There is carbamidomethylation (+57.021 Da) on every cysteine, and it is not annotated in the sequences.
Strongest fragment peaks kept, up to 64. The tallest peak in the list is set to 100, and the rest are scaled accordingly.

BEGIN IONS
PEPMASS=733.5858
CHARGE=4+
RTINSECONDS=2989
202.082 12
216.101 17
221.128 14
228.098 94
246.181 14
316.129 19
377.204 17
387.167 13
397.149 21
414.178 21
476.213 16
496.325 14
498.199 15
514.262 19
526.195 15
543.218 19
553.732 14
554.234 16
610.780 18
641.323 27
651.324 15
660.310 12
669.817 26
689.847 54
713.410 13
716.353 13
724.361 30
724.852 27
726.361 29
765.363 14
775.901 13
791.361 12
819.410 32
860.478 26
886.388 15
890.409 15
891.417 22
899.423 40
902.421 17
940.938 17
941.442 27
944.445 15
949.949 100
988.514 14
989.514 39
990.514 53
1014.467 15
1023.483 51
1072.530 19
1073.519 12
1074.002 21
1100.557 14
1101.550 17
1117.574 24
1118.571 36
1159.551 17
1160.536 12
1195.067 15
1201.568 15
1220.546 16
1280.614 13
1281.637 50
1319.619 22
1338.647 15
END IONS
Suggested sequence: (+26.02)-SNWEAGNTFTCSVLHEGLHNHHTEK
Reliability: uncertain
Other contenders: none in contention
Peak assignments: 228.098 (b2); 316.129 (WE internal); 377.204 (y3); 387.167 (WEA internal); 397.149 (b3-NH3); 414.178 (b3); 514.262 (y4); 526.195 (b4-NH3); 543.218 (b4); 651.324 (y5); 669.817 (y11 2+); 716.353 (y18 3+); 726.361 (y12 2+); 765.363 (y6); 775.901 (y13 2+); 819.410 (y14 2+); 890.409 (y15-H2O 2+); 899.423 (y15 2+); 902.421 (y7); 940.938 (y16-H2O 2+); 941.442 (y16-NH3 2+); 949.949 (y16 2+); 1014.467 (y17-H2O 2+); 1023.483 (y17 2+); 1072.530 (y9); 1074.002 (y18 2+); 1159.551 (y20 2+); 1195.067 (y21 2+); 1201.568 (y10); 1338.647 (y11)

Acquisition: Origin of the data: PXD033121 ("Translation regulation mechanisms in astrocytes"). Species: Mus musculus. The peptides come from proteins digested with trypsin. Instrument used: Q Exactive HF. Fragmentation used: HCD.